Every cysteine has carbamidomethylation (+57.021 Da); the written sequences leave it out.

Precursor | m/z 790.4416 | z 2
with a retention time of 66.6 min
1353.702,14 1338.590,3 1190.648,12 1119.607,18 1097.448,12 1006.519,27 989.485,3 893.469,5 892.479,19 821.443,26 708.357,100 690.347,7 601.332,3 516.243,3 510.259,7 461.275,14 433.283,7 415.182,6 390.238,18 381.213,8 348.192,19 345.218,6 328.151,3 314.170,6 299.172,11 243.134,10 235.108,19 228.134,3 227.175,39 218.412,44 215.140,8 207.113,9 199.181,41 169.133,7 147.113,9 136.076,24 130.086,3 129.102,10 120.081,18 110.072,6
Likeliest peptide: IIYALNALPTESFK (99%)
Mods: none; Monoisotopic mass: 1578.8657 Da; Share of listed intensity explained: 81%; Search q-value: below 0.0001; Neutral mass: 1578.869 Da; Order not fixed by the main ion series: P9-T10, S12-F13
Assignments: immonium F 120.081 | y1-H2O 129.102 | y1-NH3 130.086 | immonium Y 136.076 | y1 147.113 | a2 199.181 | int YA-CO 207.113 | b2 227.175 | int LN 228.134 | int YA 235.108 | int ALN 299.172 | int PTE 328.151 | int IYA 348.192 | y3 381.213 | b3 390.238 | int PTES 415.182 | a4 433.283 | b4 461.275 | y4 510.259 | y6-H2O 690.347 | y6 708.357 | y7 821.443 | y8 892.479 | y9-NH3 989.485 | y9 1006.519 | y10 1119.607 | y11 1190.648 | y12 1353.702

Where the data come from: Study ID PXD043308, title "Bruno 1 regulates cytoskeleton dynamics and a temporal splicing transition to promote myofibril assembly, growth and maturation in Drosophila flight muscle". Source organism: Drosophila melanogaster. Sample details: material: flight muscle. Proteins were proteolysed with trypsin. MS2 spectra: HCD, acquired on Q Exactive HF.